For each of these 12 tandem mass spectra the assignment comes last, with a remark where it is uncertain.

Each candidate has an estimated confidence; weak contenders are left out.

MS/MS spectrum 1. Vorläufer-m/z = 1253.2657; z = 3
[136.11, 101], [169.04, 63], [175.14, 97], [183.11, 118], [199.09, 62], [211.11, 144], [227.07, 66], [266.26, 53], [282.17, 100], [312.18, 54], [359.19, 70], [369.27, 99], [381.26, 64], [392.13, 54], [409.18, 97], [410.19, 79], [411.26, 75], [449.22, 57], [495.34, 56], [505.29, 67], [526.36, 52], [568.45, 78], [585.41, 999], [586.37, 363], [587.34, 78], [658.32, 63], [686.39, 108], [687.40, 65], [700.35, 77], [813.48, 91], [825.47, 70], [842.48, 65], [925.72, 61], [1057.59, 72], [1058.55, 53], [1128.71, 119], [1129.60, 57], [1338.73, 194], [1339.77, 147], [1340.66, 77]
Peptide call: unassigned

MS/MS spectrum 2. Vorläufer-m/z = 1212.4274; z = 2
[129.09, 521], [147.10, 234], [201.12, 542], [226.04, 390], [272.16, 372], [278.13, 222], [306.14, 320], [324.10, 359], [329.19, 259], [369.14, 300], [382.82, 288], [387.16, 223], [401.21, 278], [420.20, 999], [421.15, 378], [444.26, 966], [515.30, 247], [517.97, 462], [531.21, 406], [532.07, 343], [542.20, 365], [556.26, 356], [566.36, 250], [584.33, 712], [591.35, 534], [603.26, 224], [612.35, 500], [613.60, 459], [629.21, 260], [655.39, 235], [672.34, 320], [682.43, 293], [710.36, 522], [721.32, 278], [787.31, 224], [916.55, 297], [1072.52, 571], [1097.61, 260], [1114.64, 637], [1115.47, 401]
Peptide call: none found

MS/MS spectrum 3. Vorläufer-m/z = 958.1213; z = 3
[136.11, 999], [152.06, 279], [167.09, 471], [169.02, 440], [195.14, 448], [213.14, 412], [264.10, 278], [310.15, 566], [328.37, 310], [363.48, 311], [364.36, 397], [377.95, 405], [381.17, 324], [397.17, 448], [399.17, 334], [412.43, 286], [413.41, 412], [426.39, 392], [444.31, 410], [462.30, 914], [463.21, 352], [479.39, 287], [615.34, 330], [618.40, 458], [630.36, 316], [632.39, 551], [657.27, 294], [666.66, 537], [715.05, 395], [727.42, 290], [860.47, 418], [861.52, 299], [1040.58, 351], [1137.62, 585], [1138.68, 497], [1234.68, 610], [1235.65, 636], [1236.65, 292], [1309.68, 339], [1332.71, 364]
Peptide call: unidentified

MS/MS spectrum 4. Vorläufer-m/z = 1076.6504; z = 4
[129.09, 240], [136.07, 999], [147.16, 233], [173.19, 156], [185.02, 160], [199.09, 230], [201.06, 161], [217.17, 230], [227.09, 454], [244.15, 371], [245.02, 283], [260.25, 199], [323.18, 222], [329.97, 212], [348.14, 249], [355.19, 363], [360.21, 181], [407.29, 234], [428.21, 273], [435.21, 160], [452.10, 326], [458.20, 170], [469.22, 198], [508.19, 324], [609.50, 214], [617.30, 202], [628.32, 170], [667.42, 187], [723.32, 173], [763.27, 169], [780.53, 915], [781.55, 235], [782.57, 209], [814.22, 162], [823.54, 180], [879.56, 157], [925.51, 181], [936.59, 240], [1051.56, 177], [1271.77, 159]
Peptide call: unknown

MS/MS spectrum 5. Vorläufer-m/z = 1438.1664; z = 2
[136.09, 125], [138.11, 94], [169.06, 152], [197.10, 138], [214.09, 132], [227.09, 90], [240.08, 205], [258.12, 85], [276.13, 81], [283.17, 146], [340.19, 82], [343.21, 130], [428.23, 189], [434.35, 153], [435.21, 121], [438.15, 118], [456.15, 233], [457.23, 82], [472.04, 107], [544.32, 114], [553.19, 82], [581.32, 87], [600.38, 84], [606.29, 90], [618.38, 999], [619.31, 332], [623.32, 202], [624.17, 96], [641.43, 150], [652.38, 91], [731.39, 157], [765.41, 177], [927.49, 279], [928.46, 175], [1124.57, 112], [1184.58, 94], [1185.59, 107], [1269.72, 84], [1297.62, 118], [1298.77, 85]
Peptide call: unknown

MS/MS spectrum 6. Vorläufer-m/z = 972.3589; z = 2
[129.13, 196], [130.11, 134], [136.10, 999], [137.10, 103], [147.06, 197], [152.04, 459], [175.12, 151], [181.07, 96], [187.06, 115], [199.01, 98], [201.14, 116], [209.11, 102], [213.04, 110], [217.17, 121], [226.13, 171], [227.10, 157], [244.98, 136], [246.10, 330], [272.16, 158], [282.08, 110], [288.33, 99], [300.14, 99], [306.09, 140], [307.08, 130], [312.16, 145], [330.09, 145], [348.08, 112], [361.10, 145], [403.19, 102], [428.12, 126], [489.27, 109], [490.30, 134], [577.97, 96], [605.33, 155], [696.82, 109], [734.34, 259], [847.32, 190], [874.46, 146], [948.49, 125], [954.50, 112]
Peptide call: ESTES[Phospho]S[Phospho]NTTIEDEDVK 0.25 / EST[Phospho]ESS[Phospho]NTTIEDEDVK 0.20 / EST[Phospho]ES[Phospho]SNTTIEDEDVK 0.15 / ES[Phospho]TESS[Phospho]NTTIEDEDVK 0.05 / other 0.35
Fragment matches, taking the likeliest candidate:
129.13	y1-H2O
147.06	y1
199.01	b2-H2O
217.17	b2
246.10	y2
300.14	b3-H2O
361.10	y3
490.30	y4
605.33	y5
734.34	y6
847.32	y7
948.49	y8

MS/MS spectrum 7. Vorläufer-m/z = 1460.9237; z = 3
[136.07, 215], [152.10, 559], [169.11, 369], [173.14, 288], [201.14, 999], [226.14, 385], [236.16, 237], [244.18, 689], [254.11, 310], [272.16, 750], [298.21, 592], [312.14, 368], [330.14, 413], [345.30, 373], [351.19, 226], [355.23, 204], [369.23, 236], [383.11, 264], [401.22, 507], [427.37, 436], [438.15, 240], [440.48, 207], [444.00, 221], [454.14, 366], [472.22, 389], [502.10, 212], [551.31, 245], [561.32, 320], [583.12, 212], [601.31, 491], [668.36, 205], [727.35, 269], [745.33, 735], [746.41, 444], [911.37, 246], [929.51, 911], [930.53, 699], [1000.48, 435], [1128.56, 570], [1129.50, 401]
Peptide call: unknown

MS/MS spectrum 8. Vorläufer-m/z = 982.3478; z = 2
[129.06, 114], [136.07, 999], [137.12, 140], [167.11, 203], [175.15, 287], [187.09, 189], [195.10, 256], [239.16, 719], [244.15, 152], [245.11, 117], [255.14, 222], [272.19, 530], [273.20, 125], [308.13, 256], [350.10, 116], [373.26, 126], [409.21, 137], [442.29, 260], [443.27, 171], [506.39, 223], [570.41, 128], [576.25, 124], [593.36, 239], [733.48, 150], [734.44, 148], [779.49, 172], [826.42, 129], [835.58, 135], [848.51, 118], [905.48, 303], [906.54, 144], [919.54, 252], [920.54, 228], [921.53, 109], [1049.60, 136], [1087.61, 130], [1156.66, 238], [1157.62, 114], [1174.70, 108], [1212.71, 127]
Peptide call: THS[Phospho]TS[Phospho]SSIGS[Phospho]GESPFSR 0.30 / THS[Phospho]TSSS[Phospho]IGS[Phospho]GESPFSR 0.15 / THS[Phospho]TSS[Phospho]SIGS[Phospho]GESPFSR 0.10 / other 0.45
Fragment matches, taking the likeliest candidate:
175.15	y1
239.16	b2
244.15	y2-H2O
308.13	b3-H3PO4
409.21	y3 or b4-H3PO4
506.39	y4
576.25	b5-H3PO4
593.36	y5
779.49	y7
848.51	y8-H3PO4
905.48	y9-H3PO4
906.54	y9-H3PO4 13C

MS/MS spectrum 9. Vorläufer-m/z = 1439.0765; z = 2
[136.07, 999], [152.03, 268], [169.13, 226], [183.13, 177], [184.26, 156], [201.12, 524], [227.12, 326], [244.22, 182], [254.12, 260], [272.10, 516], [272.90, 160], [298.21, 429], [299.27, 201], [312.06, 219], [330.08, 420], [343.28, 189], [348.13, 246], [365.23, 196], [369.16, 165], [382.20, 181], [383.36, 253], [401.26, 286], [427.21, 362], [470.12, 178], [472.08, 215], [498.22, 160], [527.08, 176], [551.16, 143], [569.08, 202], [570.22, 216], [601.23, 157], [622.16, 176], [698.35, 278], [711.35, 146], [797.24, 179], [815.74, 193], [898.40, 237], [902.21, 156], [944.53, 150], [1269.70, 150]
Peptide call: no reliable match

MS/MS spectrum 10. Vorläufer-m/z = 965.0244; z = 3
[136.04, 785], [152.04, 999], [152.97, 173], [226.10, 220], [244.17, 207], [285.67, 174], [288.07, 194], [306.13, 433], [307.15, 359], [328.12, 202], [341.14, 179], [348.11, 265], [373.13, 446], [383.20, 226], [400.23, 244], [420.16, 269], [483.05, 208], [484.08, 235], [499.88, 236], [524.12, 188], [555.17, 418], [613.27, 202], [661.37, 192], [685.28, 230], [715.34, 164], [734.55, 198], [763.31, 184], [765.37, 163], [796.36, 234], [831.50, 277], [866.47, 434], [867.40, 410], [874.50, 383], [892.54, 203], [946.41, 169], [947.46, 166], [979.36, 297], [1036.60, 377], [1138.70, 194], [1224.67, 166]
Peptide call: not identified

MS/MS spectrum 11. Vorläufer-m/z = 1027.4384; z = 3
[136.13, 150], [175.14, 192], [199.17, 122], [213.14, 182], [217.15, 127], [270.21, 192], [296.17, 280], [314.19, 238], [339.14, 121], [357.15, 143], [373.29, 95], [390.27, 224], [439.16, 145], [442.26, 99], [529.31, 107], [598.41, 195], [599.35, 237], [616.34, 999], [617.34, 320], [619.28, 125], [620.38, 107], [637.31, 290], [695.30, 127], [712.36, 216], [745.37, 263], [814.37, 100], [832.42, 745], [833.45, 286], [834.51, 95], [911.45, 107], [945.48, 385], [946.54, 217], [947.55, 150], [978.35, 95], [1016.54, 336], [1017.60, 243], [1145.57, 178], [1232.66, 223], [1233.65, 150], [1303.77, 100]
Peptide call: unknown

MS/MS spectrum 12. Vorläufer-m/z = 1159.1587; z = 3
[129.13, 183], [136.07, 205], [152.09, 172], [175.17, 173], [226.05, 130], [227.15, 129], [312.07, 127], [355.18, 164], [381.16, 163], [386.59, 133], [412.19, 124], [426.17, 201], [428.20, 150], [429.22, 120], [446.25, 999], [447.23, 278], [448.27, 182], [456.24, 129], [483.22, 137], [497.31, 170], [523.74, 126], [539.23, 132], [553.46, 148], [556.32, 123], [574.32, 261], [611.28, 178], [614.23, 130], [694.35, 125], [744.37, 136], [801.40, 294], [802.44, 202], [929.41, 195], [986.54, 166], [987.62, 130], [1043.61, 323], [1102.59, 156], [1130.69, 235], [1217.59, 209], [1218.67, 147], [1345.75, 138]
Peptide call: no peptide assigned

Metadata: The sample analysed here came from Mus musculus. The instrument used was Orbitrap Fusion Lumos. MS2 resolution: low (0.5 m/z tolerance).